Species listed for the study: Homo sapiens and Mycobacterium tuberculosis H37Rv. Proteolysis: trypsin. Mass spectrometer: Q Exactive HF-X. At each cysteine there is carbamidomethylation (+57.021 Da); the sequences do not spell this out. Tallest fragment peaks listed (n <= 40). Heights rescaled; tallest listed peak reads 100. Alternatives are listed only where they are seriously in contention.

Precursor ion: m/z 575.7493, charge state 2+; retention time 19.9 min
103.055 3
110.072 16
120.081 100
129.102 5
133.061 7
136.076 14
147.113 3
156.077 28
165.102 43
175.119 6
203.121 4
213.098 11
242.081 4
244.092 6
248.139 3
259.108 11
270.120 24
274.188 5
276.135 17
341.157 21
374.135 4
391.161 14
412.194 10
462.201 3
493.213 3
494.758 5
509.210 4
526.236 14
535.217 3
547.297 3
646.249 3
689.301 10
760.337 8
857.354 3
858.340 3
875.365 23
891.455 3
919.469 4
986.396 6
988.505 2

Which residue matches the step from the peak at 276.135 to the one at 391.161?
Measured gap 115.026 versus residue mass 115.027: a match to aspartate (D).

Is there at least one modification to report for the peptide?
No, none to report.

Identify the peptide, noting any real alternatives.
FQDAYNAAGGH (confidence 99%)

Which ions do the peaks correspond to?
110.072 is imm H, 120.081 is imm F, 136.076 is imm Y, 156.077 is y1, 213.098 is y2, 244.092 is internal QD, 248.139 is a2, 259.108 is b2-NH3, 270.120 is y3, 276.135 is b2, 341.157 is y4, 374.135 is b3-NH3, 391.161 is b3, 412.194 is y5, 462.201 is b4, 493.213 is y10-H2O^2, 509.210 is y6-NH3, 526.236 is y6, 689.301 is y7, 760.337 is y8, 857.354 is y9-H2O, 858.340 is y9-NH3, 875.365 is y9, 986.396 is y10-NH3

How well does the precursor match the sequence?
The mass error is +0.1 ppm, as the calculated m/z is 575.7492.

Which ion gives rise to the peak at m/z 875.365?
The ion y9 gives the peak at m/z 875.365; it corresponds to the last 9 residues (DAYNAAGGH), charge 1+.

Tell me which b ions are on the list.
b2, b3 and b4.

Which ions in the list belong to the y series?
y1, y2, y3, y4, y5, y6, y7, y8 and y9.